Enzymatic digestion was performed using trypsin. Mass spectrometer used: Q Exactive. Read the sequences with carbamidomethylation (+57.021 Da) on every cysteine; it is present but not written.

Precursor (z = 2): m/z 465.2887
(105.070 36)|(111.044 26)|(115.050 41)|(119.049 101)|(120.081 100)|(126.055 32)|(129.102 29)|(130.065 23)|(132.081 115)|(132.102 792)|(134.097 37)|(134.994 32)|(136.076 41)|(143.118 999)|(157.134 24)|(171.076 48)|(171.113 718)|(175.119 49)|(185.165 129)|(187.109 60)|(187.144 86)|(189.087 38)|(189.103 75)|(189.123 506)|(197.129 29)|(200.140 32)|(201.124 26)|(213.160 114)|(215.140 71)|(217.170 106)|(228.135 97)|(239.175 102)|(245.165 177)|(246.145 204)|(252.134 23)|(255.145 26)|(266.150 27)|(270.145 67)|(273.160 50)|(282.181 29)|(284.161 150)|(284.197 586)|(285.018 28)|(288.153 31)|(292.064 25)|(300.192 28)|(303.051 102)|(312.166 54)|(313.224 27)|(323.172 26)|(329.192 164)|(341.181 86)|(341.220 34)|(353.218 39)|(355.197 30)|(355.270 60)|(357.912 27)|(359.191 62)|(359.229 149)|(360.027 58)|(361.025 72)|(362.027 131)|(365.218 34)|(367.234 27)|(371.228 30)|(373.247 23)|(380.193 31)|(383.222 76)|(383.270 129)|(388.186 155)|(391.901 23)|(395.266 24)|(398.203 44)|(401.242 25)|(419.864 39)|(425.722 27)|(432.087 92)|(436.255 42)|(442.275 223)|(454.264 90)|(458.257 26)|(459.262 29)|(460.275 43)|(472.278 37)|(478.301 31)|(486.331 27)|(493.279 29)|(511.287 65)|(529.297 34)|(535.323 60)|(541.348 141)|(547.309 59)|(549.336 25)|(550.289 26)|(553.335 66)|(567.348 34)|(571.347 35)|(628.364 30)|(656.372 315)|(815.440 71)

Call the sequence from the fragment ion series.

Precursor m/z 465.2887 at 2+ works out to 928.563 Da neutral mass.

In the y series, reading runs from the C-terminus and begins at water plus a proton (19.018):
y1 132.102: +113.084 = L/I
y2 189.123: +57.021 = G
y3 246.145: +57.022 = G
y4 359.229: +113.084 = L/I
y5 460.275: +101.046 = T
y6 547.309: +87.034 = S
Taking the last y ion from MH+ leaves 382.26 = residues not identified by this step

The b-ion series, read from the N-terminus, with a start of 1.007 (one proton):
b2 171.113: +170.106 = a mass that would fit A + V, or G + L/I
b3 284.197: +113.084 = L/I
b4 383.270: +99.073 = V
b6 571.347: +188.077 = a mass that would fit G + M, or S + T

So far the sequence reads <170.106>LVSTLGGL, with masses in place of the unread parts. I and L are not distinguished.

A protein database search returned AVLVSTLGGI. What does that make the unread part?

AV accounts for the 170.106 gap (calc. 170.106).
Peptide mass: 928.559 Da (calculated).

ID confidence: 0.99
Fragment ions: 115.050 is internal-GG, 132.102 is y1, 143.118 is a2, 171.076 is internal-ST-H2O, 171.113 is b2, 185.165 is internal-VL-CO, 187.109 is internal-VS, 187.144 is internal-TL-CO, 189.087 is internal-ST, 189.123 is y2, 197.129 is internal-TL-H2O, 213.160 is internal-VL, 215.140 is internal-TL, 228.135 is y3-H2O, 246.145 is y3, 270.145 is internal-VST-H2O, 282.181 is internal-LVS-H2O, 284.197 is b3, 288.153 is internal-VST, 300.192 is internal-LVS, 341.220 is y4-H2O, 355.270 is a4, 359.191 is internal-STLG, 359.229 is y4, 383.270 is b4, 401.242 is internal-LVST, 460.275 is y5, 529.297 is y6-H2O, 547.309 is y6, 553.335 is b6-H2O, 571.347 is b6, 628.364 is y7-H2O